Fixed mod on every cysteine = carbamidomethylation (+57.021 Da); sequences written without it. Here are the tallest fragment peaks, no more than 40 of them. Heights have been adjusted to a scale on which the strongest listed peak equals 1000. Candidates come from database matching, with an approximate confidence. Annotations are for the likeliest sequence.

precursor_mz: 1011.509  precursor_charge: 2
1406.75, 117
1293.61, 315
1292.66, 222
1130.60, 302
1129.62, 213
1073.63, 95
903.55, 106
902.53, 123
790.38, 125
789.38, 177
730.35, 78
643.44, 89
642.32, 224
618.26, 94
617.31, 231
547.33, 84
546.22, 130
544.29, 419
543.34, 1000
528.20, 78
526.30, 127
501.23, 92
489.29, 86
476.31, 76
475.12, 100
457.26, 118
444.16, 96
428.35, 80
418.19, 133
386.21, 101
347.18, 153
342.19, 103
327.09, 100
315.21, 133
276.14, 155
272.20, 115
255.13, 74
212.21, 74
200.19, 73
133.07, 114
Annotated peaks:
mz,ion
255.13,y2-NH3
272.20,y2
342.19,y3-NH3
418.19,b4
428.35,y4-H2O
489.29,b5
526.30,y5-NH3
528.20,b6-H2O
543.34,y5
544.29,y5 M+1
546.22,b6
617.31,b7
618.26,b7 M+1
642.32,y6
643.44,y6 M+1
730.35,b8
789.38,y7
902.53,y8
1129.62,y11
1292.66,y12
ID: AACDAGAIYGGLIFVPSSPR - 99%
Elemental formula: C90H140N24O27S
Backbone bonds with an ion: 11 of 19
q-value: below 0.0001
Measured neutral mass: 2021.003 Da

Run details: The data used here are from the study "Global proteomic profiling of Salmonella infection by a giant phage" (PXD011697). Conditions of this sample: organism: Salmonella enterica serovar Typhimurium; material: cells; medium: M9CA medium with glucose. Protein cleavage by trypsin. The spectra were recorded on Orbitrap Fusion Lumos. MS2 resolution: low (0.5 m/z tolerance).